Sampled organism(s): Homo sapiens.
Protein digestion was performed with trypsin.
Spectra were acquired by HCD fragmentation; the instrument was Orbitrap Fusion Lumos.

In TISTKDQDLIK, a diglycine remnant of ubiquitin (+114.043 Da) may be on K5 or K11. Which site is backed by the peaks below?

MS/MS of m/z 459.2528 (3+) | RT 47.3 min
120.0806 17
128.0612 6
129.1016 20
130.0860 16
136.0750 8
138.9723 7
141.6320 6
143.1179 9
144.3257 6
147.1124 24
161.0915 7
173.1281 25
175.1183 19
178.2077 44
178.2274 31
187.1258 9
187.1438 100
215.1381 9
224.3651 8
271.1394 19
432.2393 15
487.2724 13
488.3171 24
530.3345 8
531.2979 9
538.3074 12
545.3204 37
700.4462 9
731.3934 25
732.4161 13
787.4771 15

Answer: K5 (TISTK(+114.04)DQDLIK). Take y1 at 147.1124, y4 at 488.3171 and y6 at 731.3934: this evidence fits K5 and not K11.

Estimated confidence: 99%
Explained peaks: 147.1124 y1, 187.1438 y3^2, 488.3171 y4, 731.3934 y6, 487.2724 y7^2, 215.1381 b2, 129.1016 y1-H2O, 130.0860 y1-NH3